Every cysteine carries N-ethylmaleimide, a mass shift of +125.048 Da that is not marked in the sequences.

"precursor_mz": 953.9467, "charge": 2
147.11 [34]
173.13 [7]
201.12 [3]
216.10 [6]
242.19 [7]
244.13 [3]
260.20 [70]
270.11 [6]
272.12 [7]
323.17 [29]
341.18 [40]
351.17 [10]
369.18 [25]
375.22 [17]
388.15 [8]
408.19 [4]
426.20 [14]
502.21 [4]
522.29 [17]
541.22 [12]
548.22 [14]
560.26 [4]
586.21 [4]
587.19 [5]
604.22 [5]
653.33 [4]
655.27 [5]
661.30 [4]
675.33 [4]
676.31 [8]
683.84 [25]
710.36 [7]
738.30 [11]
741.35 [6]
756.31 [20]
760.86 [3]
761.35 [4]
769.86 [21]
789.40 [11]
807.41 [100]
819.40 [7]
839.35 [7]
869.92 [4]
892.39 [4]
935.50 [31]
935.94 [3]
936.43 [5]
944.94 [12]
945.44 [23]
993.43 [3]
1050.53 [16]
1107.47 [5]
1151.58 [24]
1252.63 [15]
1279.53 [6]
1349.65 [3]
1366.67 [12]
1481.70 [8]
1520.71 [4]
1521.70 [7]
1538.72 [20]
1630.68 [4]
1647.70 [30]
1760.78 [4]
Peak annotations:
147.11 y1
173.13 int TV-CO
201.12 int TV
216.10 int NT
242.19 y2-H2O
244.13 int DK
260.20 y2
270.11 b3
272.12 int VGD
341.18 a4
351.17 b4-H2O
369.18 b4
375.22 y3
388.15 int GDNT
408.19 b5-H2O
426.20 b5
522.29 y4
541.22 b6
548.22 int PGMFD
653.33 y5
655.27 b7
661.30 int PGMFDL
675.33 y12-NH3²⁺
683.84 y12²⁺
710.36 y6
738.30 b8-H2O
741.35 y13²⁺
756.31 b8
760.86 y14-H2O²⁺
761.35 y14-NH3²⁺
769.86 y14²⁺
789.40 y7-H2O
807.41 y7
819.40 y15²⁺
839.35 b9-H2O
869.92 y16²⁺
935.50 y8
944.94 parent-H2O²⁺
945.44 parent-NH3²⁺
1050.53 y9
1151.58 y10
1252.63 y11
1366.67 y12
1481.70 y13
1520.71 y14-H2O
1521.70 y14-NH3
1538.72 y14
1630.68 b16-NH3
1647.70 b16
1760.78 b17
Top hit: [Gln->pyro-Glu]-QGTVGDNTTDKPGMFDLK - 0.99
Mods: cyclisation to pyroglutamate on the N-terminus; Chemical formula: C81H127N21O30S; Backbone bonds with an ion: 16 of 17; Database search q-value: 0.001; Taxon: Caenorhabditis elegans; Order not fixed by the main ion series: Q1-G2

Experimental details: The analysed material came from Caenorhabditis elegans. Sample conditions: material: whole worms; genotype: wild type; time: day 5 of adulthood; extract: diGly (K-ε-GG) peptide enrichment; treatment: vector RNAi (control). Digestion was done with trypsin. Acquisition details: instrument Q Exactive HF, fragmentation HCD.